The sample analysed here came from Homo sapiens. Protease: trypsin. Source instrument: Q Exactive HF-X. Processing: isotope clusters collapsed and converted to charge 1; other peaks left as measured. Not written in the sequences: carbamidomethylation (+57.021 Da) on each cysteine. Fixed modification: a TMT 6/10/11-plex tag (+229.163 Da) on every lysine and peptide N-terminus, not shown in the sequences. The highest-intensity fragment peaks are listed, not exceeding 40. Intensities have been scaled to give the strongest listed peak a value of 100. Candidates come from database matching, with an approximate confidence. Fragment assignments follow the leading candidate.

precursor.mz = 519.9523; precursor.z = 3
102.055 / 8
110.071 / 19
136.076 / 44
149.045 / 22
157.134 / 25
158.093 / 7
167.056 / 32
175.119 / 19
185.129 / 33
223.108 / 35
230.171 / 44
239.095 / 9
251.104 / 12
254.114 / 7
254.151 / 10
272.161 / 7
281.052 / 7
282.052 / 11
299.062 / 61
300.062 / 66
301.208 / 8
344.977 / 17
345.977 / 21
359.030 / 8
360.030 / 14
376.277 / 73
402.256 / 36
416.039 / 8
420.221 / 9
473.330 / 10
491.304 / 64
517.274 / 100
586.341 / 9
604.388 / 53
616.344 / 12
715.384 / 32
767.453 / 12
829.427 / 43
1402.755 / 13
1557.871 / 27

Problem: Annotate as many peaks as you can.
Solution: 175.119 (y(1)), 420.221 (y(4)), 517.274 (y(5)), 616.344 (y(6)), 301.208 (b(1)), 402.256 (b(2)), 586.341 (b(4)), 715.384 (b(5)), 829.427 (b(6)), 158.093 (y(1)-NH3), 102.055 (imm. E), 230.171 (whole tag)

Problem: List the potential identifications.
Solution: {"ATPSENLVPSSAR": "99%"}